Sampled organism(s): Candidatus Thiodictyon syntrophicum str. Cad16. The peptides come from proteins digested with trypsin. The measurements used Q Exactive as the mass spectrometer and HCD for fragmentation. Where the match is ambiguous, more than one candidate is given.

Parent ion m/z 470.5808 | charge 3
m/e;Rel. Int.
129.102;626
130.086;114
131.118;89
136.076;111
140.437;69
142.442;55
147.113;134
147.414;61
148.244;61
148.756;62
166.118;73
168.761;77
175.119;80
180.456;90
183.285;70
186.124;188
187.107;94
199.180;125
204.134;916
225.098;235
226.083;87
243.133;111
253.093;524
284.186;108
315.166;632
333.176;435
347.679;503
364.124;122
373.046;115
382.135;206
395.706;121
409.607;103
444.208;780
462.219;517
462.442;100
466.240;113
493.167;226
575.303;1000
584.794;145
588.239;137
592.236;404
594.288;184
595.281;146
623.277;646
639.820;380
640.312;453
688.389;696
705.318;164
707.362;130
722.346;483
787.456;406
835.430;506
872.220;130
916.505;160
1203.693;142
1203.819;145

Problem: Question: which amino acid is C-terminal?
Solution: Lysine (K)

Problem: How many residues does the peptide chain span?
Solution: It has 12 residues.

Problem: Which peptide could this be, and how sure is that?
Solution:
- LQDHEVLIEEGK (prob. 99%)

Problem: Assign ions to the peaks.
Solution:
575.303,y5
204.134,y2
444.208,y4-H2O
688.389,y6
623.277,b5
315.166,y3-H2O
129.102,y1-H2O
253.093,int DH
462.219,y4
835.430,b7
722.346,b6
640.312,y11-NH3²⁺
333.176,y3
787.456,y7
639.820,y11-H2O²⁺
225.098,int DH-CO
382.135,int DHE
186.124,y2-H2O
705.318,b6-NH3
916.505,y8
595.281,a5
584.794,y10²⁺
147.113,y1
364.124,int DHE-H2O
130.086,y1-NH3
243.133,int IE
187.107,y2-NH3

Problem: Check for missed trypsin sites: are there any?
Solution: Missed cleavages: none.

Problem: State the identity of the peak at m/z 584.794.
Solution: Peak at m/z 584.794, assigned y10²⁺: the last 10 residues (DHEVLIEEGK), charge 2+.

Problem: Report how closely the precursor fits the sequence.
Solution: Error +0.5 ppm vs. calculated m/z 470.5805.